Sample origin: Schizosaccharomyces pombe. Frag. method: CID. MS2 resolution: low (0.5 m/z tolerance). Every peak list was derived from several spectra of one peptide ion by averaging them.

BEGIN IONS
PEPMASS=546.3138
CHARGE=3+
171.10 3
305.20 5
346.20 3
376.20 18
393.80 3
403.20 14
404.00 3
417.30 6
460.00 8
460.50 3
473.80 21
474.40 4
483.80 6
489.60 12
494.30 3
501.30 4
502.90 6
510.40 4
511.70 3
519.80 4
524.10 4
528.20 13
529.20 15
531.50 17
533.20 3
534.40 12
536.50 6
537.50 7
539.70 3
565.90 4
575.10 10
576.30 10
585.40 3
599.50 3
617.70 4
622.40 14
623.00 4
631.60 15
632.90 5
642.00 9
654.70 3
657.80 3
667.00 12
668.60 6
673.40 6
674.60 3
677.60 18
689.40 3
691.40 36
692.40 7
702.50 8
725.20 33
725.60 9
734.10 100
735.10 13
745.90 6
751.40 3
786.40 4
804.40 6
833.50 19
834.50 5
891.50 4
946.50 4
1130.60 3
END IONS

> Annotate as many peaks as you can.
171.10 (b2), 305.20 (y3), 346.20 (y7(2+)), 376.20 (y4), 403.20 (y8(2+)), 417.30 (b8(2+)), 473.80 (b9(2+)), 489.60 (y14(3+)), 531.50 (b10(2+)), 575.10 (b11(2+)), 576.30 (y6), 585.40 (y11(2+)), 622.40 (b12-H2O(2+)), 631.60 (b12(2+)), 642.00 (y12(2+)), 667.00 (b13(2+)), 673.40 (y7-H2O), 674.60 (y7-H2O+i), 677.60 (y13(2+)), 691.40 (y7), 725.20 (y14-H2O(2+)), 734.10 (y14(2+)), 745.90 (b15(2+)), 786.40 (y8-H2O), 804.40 (y8), 833.50 (b8), 834.50 (b8+i), 946.50 (b9), 1130.60 (b11-H2O)

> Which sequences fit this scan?
1. AVIALHDLLDSLAASK - firm

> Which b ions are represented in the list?
b2, b8, b9, b10, b11, b12, b13 and b15.